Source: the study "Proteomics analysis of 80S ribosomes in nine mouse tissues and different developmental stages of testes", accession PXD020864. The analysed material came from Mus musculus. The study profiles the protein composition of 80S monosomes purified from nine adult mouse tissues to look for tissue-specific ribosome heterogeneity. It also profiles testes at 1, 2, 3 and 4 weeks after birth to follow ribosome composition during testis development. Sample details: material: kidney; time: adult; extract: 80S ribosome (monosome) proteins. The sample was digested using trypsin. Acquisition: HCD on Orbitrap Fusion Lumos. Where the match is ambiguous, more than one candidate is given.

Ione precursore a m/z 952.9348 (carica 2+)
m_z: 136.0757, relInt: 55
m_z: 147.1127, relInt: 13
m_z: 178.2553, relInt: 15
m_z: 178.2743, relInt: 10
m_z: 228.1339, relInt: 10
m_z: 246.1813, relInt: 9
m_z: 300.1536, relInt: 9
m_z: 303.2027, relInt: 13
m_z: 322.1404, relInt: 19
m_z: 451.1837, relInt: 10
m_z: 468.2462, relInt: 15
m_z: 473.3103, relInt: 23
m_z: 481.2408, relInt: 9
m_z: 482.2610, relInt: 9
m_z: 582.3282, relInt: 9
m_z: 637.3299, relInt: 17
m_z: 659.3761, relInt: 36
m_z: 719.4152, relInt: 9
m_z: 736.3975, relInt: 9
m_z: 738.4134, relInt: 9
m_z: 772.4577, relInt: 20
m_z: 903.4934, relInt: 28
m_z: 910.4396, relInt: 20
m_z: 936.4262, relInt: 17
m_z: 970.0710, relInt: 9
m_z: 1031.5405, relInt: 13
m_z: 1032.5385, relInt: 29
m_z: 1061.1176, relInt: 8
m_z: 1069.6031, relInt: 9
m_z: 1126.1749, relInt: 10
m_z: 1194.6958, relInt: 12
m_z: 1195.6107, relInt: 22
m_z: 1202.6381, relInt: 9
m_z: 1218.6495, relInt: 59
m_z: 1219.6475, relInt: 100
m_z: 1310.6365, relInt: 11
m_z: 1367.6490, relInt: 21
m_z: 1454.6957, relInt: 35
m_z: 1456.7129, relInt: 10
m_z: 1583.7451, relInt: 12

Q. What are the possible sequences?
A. TGYESGDYEMLGEGLGVK (confidence 0.99)

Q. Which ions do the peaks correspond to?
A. Y immonium = 136.0757; y1+ = 147.1127; int. GLG = 228.1339; y2+ = 246.1813; y3+ = 303.2027; b3+ = 322.1404; b4+ = 451.1837; y5+ = 473.3103; y7+ = 659.3761; y8+ = 772.4577; y9+ = 903.4934; y10+ = 1032.5385; y11+ = 1195.6107; y12+ = 1310.6365; y13+ = 1367.6490; y14+ = 1454.6957; y15+ = 1583.7451
Likely interfering peptide: ELGLSSVPASGGLVGVYNGK, 2+, precursor 952.51. Ions: b3+ = 300.1536; y4+ = 481.2408; y6+ = 637.3299; y7+ = 736.3975; y13+ = 1218.6495